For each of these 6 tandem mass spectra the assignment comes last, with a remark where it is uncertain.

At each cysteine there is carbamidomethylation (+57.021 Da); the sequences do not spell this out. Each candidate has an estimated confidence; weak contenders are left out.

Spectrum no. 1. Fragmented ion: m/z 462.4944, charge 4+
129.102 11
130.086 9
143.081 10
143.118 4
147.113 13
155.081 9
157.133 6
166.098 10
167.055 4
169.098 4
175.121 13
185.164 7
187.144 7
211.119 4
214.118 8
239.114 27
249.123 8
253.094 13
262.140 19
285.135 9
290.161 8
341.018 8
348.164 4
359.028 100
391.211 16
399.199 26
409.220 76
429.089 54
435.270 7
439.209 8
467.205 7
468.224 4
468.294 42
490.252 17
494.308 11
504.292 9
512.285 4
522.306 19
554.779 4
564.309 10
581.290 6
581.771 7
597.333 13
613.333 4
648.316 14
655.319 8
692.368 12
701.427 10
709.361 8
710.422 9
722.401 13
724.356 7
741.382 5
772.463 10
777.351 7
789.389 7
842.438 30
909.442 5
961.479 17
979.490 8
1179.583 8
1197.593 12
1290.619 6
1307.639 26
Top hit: HTLGIQAFHTQTLHDK, 99%
Mods: none | Mass error: -0.0 ppm | Order not shown by the fragments: H1-T2, L3-G4, A7-F8
Interpreted peaks: 147.11: y1 | 262.14: y2 | 399.20: y3 | 512.29: y4 | 613.33: y5 | 741.38: y6 | 842.44: y7 | 979.49: y8 | 490.25: y8++ | 1197.59: y10 | 239.11: b2 | 409.22: b4 | 522.31: b5 | 129.10: y1-H2O | 130.09: y1-NH3 | 724.36: y6-NH3 | 961.48: y8-H2O | 554.78: y9-H2O++ | 1179.58: y10-H2O | 1307.64: y11-H2O | 391.21: b4-H2O | 504.29: b5-H2O | 211.12: a2 | 494.31: a5 | 253.09: internal HD | 285.14: internal FH | 468.22: internal HTQT

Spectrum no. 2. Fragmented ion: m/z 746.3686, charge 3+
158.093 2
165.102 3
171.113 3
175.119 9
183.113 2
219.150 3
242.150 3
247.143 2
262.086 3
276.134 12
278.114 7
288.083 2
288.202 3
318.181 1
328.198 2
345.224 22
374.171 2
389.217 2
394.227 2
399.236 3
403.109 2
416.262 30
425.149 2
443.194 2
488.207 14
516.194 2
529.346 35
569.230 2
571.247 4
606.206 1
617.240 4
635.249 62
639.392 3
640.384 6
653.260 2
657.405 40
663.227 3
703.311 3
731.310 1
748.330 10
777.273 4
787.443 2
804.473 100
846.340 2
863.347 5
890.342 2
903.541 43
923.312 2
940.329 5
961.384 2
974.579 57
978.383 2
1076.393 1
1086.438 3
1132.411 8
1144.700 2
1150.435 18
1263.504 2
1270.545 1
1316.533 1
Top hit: (-17.03)-QVYNM(+15.99)LDDDGIAVFQLAGLR, 99%
Mods: cyclisation to pyroglutamate on the N-terminus and oxidation on M5 | Mass error: +0.2 ppm | Order not shown by the fragments: Q1-Y3, N4-M5, D9-G10
Interpreted peaks: 175.12: y1 | 288.20: y2 | 345.22: y3 | 416.26: y4 | 529.35: y5 | 657.41: y6 | 804.47: y7 | 903.54: y8 | 974.58: y9 | 374.17: b3 | 635.25: b5 | 748.33: b6 | 978.38: b8 | 1150.44: b10 | 158.09: y1-NH3 | 328.20: y3-NH3 | 399.24: y4-NH3 | 787.44: y7-NH3 | 394.23: y7-NH3++ | 571.25: b5-CH4SO | 617.24: b5-H2O | 731.31: b6-NH3 | 846.34: b7-NH3 | 1076.39: b9-NH3 | 1086.44: b10-CH4SO | 183.11: a2 | 171.11: internal GI | 219.15: internal VF-CO | 242.15: internal QL | 247.14: internal VF | 262.09: internal NM(+15.99) | 276.13: internal FQ | 278.11: internal YN | 288.08: internal DDG | 318.18: internal AVF | 389.22: internal FQL | 403.11: internal DDDG | 425.15: internal YNM(+15.99)

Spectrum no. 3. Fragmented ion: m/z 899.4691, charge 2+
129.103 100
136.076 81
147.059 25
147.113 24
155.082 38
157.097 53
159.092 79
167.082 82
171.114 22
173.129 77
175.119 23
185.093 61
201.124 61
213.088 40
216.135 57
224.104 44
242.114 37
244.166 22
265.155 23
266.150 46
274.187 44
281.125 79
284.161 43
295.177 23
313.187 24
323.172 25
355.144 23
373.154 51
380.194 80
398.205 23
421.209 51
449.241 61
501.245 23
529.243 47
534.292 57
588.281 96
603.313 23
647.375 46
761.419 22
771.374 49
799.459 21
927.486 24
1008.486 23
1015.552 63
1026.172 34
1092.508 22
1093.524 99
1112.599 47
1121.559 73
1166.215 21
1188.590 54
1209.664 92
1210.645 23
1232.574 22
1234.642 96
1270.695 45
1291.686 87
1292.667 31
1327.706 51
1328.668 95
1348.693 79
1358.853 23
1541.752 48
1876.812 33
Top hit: unassigned

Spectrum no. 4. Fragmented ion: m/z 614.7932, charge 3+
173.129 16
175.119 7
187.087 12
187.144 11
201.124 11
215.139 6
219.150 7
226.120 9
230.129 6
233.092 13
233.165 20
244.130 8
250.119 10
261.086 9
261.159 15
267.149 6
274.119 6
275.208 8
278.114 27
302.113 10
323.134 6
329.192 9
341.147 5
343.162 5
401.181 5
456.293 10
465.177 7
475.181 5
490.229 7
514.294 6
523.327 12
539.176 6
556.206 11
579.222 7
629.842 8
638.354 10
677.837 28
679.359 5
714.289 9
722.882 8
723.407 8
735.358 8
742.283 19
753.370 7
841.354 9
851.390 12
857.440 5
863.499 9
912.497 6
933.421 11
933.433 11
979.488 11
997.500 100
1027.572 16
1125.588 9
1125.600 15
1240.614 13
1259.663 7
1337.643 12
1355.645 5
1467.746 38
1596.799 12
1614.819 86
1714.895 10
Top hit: not identified

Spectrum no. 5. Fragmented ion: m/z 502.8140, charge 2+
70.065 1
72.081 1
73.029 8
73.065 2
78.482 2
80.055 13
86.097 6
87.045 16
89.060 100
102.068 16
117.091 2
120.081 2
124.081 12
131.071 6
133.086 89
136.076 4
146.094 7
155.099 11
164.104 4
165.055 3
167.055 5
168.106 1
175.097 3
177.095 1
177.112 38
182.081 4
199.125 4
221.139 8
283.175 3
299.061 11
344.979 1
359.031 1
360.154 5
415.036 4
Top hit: not identified

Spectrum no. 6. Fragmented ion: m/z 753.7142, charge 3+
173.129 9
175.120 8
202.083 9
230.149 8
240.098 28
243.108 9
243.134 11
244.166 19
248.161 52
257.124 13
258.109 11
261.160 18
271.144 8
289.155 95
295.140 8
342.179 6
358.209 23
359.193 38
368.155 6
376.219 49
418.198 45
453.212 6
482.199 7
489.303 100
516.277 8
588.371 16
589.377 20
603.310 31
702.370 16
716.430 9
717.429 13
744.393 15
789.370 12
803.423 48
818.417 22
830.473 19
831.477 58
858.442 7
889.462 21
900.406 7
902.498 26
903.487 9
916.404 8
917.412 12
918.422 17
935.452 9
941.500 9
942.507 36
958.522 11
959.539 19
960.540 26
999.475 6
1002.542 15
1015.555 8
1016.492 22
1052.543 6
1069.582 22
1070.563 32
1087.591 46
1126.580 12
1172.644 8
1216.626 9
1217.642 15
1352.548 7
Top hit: no peptide assigned

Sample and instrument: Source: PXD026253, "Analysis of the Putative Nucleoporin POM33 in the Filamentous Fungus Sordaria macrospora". The analysed material came from Sordaria macrospora. The digesting enzyme was trypsin. Tandem mass spectra were obtained on Q Exactive HF. Fragment m/z values are singly charged equivalents where a charge could be assigned, and as recorded otherwise.